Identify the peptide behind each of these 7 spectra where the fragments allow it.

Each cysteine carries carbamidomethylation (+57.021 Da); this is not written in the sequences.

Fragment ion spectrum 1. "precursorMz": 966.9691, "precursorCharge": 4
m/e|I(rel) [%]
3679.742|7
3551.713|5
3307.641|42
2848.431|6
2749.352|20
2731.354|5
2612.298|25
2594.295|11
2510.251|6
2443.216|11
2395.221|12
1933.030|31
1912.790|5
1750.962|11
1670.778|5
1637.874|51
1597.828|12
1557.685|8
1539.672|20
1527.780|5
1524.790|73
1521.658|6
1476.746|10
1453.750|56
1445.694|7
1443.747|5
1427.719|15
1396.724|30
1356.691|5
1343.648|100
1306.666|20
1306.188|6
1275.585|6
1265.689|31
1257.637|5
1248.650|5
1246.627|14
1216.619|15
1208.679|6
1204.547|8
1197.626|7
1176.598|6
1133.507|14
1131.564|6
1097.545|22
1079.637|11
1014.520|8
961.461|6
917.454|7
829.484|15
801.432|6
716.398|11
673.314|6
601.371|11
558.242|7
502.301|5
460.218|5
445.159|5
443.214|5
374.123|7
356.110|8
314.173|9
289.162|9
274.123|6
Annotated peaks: 502.301 (y(4)), 601.371 (y(5)), 716.398 (y(6)), 829.484 (y(7)), 1208.679 (y(10)), 1265.689 (y(11)), 1396.724 (y(12)), 1453.750 (y(13)), 1524.790 (y(14)), 1637.874 (y(15)), 1750.962 (y(16)), 2612.298 (y(24)), 2749.352 (y(25)), 2848.431 (y(26)), 3307.641 (y(30)), 3551.713 (y(32)), 314.173 (b(3)), 443.214 (b(4)), 558.242 (b(5)), 2594.295 (y(24)-H2O), 2731.354 (y(25)-H2O), 356.110 (int(EED-H2O)), 374.123 (int(EED)), 445.159 (int(AEED)), 460.218 (int(PSFQ))
Top candidate: LAEEDPSFQVHTDEETGQTIIAGMGELHLDVLVDR (confident, 99%)
Formula: C166H262N44O60S | Calculated monoisotopic mass: 3863.8524 Da | Error: -1.3 ppm | Intensity explained: 50% | Protein: Elongation factor G (fusA1, A0ABY3Z3I9) | Protein's organism: Streptomyces rimosus | Measured neutral mass: 3863.847 Da | Order not fixed by the main ion series: L1-E3, P6-Q9, T12-T19, E26-H28, L32-R35

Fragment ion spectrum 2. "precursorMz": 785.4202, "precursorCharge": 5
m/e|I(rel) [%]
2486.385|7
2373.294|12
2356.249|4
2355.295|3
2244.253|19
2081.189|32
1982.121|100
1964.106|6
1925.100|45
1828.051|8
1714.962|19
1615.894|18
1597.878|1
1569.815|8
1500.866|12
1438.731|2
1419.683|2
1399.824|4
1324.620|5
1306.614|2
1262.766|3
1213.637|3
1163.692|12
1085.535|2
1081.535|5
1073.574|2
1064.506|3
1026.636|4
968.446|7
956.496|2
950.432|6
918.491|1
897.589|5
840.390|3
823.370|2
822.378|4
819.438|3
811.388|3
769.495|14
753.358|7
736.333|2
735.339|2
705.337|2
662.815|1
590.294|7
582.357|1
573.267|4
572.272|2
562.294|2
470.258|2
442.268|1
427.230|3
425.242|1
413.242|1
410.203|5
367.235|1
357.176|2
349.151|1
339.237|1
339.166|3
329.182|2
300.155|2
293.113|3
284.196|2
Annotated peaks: 769.495 (y(7)), 897.589 (y(8)), 1026.636 (y(9)), 1163.692 (y(10)), 1262.766 (y(11)), 1399.824 (y(12)), 1500.866 (y(13)), 1615.894 (y(14)), 1714.962 (y(15)), 1828.051 (y(16)), 1925.100 (y(17)), 1982.121 (y(18)), 2081.189 (y(19)), 2244.253 (y(20)), 2373.294 (y(21)), 2486.385 (y(22)), 427.230 (b(4)), 590.294 (b(5)), 753.358 (b(6)), 840.390 (b(7)), 968.446 (b(8)), 1081.535 (b(9)), 1324.620 (b(12)), 1597.878 (y(14)-H2O), 1964.106 (y(18)-H2O), 2355.295 (y(21)-H2O), 339.166 (b(3)-NH3), 410.203 (b(4)-NH3), 573.267 (b(5)-NH3), 736.333 (b(6)-NH3), 822.378 (b(7)-H2O), 823.370 (b(7)-NH3), 950.432 (b(8)-H2O), 1064.506 (b(9)-NH3), 1306.614 (b(12)-H2O), 1419.683 (b(13)-H2O), 562.294 (a(5)), 284.196 (int(GLL)), 293.113 (int(EY)), 300.155 (int(LGE)), 329.182 (int(SQL)), 339.237 (int(KPL)), 349.151 (int(NAY)), 357.176 (int(LGEG)), 367.235 (int(VGPL)), 413.242 (int(EGLL)), 425.242 (int(PLVD))
Top candidate: QINAYYSQLGEGLLEYVGPLVDTHVHEKPLSIALR (confident, 99%)
Formula: C179H280N46O53 | Calculated monoisotopic mass: 3922.0629 Da | Error: +0.4 ppm | Intensity explained: 91% | Protein: DNA-directed RNA polymerase subunit omega (rpoZ, A0ABY3ZAS0) | Protein's organism: Streptomyces rimosus | Measured neutral mass: 3922.065 Da | Order not fixed by the main ion series: Q1-A4, G10-G12, P29-R35

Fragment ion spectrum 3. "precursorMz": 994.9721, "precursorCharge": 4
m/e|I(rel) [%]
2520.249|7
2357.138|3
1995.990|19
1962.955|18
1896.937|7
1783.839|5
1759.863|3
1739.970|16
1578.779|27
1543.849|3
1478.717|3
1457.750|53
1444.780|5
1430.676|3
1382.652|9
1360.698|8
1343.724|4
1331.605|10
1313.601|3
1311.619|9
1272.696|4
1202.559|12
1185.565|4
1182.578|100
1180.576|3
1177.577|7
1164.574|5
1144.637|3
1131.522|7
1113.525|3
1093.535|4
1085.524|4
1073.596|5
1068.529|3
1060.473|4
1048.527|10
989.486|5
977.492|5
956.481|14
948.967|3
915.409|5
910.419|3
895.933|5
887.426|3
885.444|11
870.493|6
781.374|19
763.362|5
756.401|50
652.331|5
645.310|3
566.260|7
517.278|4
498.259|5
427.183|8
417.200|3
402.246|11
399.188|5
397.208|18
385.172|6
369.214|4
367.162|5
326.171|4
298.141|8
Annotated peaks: 402.246 (y(4)), 517.278 (y(5)), 756.401 (y(8)), 885.444 (y(9)), 956.481 (y(10)), 1085.524 (y(11)), 1182.578 (y(12)), 1311.619 (y(13)), 1382.652 (y(14)), 1578.779 (y(16)), 1962.955 (y(20)), 417.200 (b(4)), 645.310 (b(6)), 1060.473 (b(10)), 1131.522 (b(11)), 1202.559 (b(12)), 1331.605 (b(13)), 1430.676 (b(14)), 1164.574 (y(12)-H2O), 781.374 (y(16)-NH3++), 298.141 (b(3)-H2O), 399.188 (b(4)-H2O), 498.259 (b(5)-H2O), 1313.601 (b(13)-H2O), 326.171 (int(EPV)), 369.214 (int(TPVA)), 385.172 (int(EPAS)), 397.208 (int(PVAE)), 427.183 (int(AEPE))
Top candidate: VSETVEDTAQAAEVSTPVAEPASEPVAEPEAEPAADGAVR (probable, 90%)
Formula: C167H266N44O68 | Calculated monoisotopic mass: 3975.8709 Da | Error: -2.9 ppm | Intensity explained: 62% | Protein: Ribonuclease E (rne, A0ABY3Z6B9) | Protein's organism: Streptomyces rimosus | Measured neutral mass: 3975.859 Da | Order not fixed by the main ion series: V1-T4, V5-E6, D7-Q10, S15-E20, P21-E24, P25-V26, P33-A35, G37-R40

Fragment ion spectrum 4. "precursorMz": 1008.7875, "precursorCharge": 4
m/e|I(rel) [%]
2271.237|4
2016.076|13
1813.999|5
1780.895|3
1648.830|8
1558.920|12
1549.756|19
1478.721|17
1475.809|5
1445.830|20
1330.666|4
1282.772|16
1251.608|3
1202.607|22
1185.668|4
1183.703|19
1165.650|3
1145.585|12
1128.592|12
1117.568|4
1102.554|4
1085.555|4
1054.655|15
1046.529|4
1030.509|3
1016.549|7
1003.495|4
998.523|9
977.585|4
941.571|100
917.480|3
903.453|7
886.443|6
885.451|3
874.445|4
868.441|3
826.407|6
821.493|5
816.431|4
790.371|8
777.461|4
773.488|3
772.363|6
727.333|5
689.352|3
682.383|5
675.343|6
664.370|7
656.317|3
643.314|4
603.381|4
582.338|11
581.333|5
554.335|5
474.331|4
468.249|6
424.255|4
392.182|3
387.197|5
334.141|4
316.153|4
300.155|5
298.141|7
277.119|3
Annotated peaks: 474.331 (y(4)), 603.381 (y(5)), 773.488 (y(7)), 941.571 (y(9)), 1054.655 (y(10)), 1183.703 (y(11)), 1282.772 (y(12)), 1445.830 (y(13)), 1558.920 (y(14)), 387.197 (b(4)), 643.314 (b(7)), 790.371 (b(8)), 903.453 (b(9)), 1016.549 (b(10)), 1145.585 (b(11)), 1202.607 (b(12)), 1478.721 (b(14)), 1549.756 (b(15)), 1648.830 (b(16)), 772.363 (b(8)-H2O), 885.451 (b(9)-H2O), 886.443 (b(9)-NH3), 998.523 (b(10)-H2O), 277.119 (int(FE)), 300.155 (int(LEG)), 334.141 (int(EGF)), 392.182 (int(YVE)), 468.249 (int(PAAVE)), 581.333 (int(PAAVEL))
Top candidate: TVGEAANFLLEGFEAVVAQNEGQVLYVELPAAVELTIK (confident, 99%)
Formula: C184H291N43O58 | Calculated monoisotopic mass: 4031.1143 Da | Error: +1.6 ppm | Intensity explained: 67% | Protein: Elongation factor P (efp, A0ABY3ZBT2) | Protein's organism: Streptomyces rimosus | Measured neutral mass: 4031.121 Da | Order not fixed by the main ion series: T1-E4, A5-N7, F13-E14, V17-V24, P30-A31, A32-V33, L35-K38

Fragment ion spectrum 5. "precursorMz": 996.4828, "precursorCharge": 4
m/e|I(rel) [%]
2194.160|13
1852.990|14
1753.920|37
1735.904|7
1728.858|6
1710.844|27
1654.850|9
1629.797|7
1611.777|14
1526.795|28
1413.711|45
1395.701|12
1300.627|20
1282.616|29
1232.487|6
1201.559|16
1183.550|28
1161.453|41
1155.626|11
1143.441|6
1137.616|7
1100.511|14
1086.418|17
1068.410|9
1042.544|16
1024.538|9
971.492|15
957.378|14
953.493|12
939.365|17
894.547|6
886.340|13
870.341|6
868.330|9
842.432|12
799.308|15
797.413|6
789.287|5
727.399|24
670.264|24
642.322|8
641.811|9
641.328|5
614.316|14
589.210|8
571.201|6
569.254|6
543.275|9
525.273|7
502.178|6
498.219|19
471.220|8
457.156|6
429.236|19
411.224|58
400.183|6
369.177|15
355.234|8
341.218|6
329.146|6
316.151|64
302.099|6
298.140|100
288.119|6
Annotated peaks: 1161.453 (y(12)), 1232.487 (y(13)), 316.151 (b(3)), 429.236 (b(4)), 1042.544 (b(11)), 1155.626 (b(12)), 1629.797 (b(16)), 1728.858 (b(17)), 589.210 (y(6)-H2O), 1143.441 (y(12)-H2O), 298.140 (b(3)-H2O), 411.224 (b(4)-H2O), 953.493 (b(10)-H2O), 1024.538 (b(11)-H2O), 1137.616 (b(12)-H2O), 1611.777 (b(16)-H2O), 1710.844 (b(17)-H2O), 288.119 (int(ESA)), 302.099 (int(EGD)), 329.146 (int(QAE)), 341.218 (int(LQV)), 355.234 (int(LLQ)), 369.177 (int(AEAP)), 400.183 (int(AQAE)), 498.219 (int(PAEAE)), 543.275 (int(PSGSTL))
Top candidate: DVTLPSGSTLAIDEETVLLQVVAAQAEAPAEAEGDESAEG (possible, 60%)
Measured neutral mass: 3981.902 Da

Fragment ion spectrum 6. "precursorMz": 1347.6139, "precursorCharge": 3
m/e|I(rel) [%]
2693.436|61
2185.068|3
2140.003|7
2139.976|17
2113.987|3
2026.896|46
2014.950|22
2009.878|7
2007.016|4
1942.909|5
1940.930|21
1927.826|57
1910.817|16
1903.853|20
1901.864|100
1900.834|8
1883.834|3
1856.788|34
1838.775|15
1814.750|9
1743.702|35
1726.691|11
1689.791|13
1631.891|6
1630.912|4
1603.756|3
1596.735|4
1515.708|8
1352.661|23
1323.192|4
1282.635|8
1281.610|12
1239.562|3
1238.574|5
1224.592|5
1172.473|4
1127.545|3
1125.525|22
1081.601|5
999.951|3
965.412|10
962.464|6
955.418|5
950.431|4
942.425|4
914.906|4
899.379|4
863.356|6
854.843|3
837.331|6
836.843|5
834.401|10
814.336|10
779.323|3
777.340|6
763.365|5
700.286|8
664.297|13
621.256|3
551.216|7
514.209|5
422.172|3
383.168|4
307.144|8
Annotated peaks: 307.144 (y(2)), 422.172 (y(3)), 551.216 (y(4)), 664.297 (y(5)), 763.365 (y(6)), 834.401 (y(7)), 962.464 (y(8)), 1125.525 (y(9)), 1224.592 (y(10)), 1281.610 (y(11)), 1352.661 (y(12)), 1515.708 (y(13)), 1689.791 (y(15)), 1901.864 (y(17)), 2014.950 (y(18)), 2113.987 (y(19)), 2185.068 (y(20)), 383.168 (b(4)), 514.209 (b(5)), 700.286 (b(6)), 814.336 (b(7)), 942.425 (b(8)), 1172.473 (b(10)), 779.323 (b(13)++), 836.843 (b(14)++), 1743.702 (b(15)), 1856.788 (b(16)), 1927.826 (b(17)), 2026.896 (b(18)), 2139.976 (b(19)), 1883.834 (y(17)-H2O), 1726.691 (b(15)-NH3), 863.356 (b(15)-H2O++), 1838.775 (b(16)-H2O), 1910.817 (b(17)-NH3), 955.418 (b(17)-H2O++), 2009.878 (b(18)-NH3), 621.256 (int(PDSSYA)), 837.331 (b(14)++ isotope)
Top candidate: TSGHMWNKDDQEQDALAVIPDSSYAGVYQAVIEDCK (confident, 99%)
Formula: C173H262N46O62S2 | Calculated monoisotopic mass: 4039.8204 Da | Error: -0.1 ppm | Intensity explained: 73% | Protein: Isocitrate dehydrogenase [NADP] (icd2, A0ABY3ZAJ5) | Protein's organism: Streptomyces rimosus | Measured neutral mass: 4039.820 Da | Order not fixed by the main ion series: T1-H4, Q11-Q13, P20-D21, C35-K36

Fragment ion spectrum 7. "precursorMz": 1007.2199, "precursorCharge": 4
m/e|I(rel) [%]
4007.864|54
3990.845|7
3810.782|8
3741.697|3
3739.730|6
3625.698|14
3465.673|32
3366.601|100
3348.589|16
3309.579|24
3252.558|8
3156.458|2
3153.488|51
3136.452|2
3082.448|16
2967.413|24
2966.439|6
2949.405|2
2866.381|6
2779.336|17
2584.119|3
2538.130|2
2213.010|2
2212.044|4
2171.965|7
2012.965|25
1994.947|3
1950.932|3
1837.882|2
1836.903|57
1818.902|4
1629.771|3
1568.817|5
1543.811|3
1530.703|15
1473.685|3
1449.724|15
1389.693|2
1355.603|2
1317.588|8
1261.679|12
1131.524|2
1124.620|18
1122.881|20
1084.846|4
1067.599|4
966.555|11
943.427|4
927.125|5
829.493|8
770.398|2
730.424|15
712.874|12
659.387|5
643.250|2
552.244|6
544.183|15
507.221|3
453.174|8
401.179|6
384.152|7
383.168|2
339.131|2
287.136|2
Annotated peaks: 659.387 (y(7)), 730.424 (y(8)), 829.493 (y(9)), 966.555 (y(10)), 1067.599 (y(11)), 1124.620 (y(12)), 1261.679 (y(13)), 712.874 (y(14)++), 770.398 (y(15)++), 1836.903 (y(18)), 2212.044 (y(21)), 2779.336 (y(26)), 927.125 (y(26)+++), 2866.381 (y(27)), 2967.413 (y(28)), 3082.448 (y(29)), 3153.488 (y(30)), 3252.558 (y(31)), 1084.846 (y(31)+++), 3309.579 (y(32)), 3366.601 (y(33)), 1122.881 (y(33)+++), 3465.673 (y(34)), 3625.698 (y(35)), 3739.730 (y(36)), 3810.782 (y(37)), 287.136 (b(3)), 401.179 (b(4)), 1818.902 (y(18)-H2O), 2949.405 (y(28)-H2O), 3136.452 (y(30)-NH3), 3348.589 (y(33)-H2O), 383.168 (b(4)-H2O), 384.152 (b(4)-NH3), 544.183 (b(5)-NH3), 643.250 (b(6)-NH3), 2171.965 (b(21)-H2O), 2584.119 (b(25)-H2O), 1837.882 (y(18) isotope)
Top candidate: QSANCVGGVADTSPGAWRPYDPAEDYHGTHVAGTIAAAR (confident, 99%)
Formula: C172H257N53O58S | Calculated monoisotopic mass: 4024.8511 Da | Error: -0.1 ppm | Intensity explained: 75% | Protein: Thermophilic serine proteinase (SRIMR7_31970, A0ABY3Z8Z8) | Protein's organism: Streptomyces rimosus | Measured neutral mass: 4024.850 Da | Order not fixed by the main ion series: Q1-S2, P14-R18, P19-D21, P22-E24, G33-R39

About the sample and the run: The sample is from Streptomyces rimosus subsp. rimosus. Protease used: trypsin. Data acquired on Q Exactive HF. Fragment m/z values are singly charged equivalents where a charge could be assigned, and as recorded otherwise.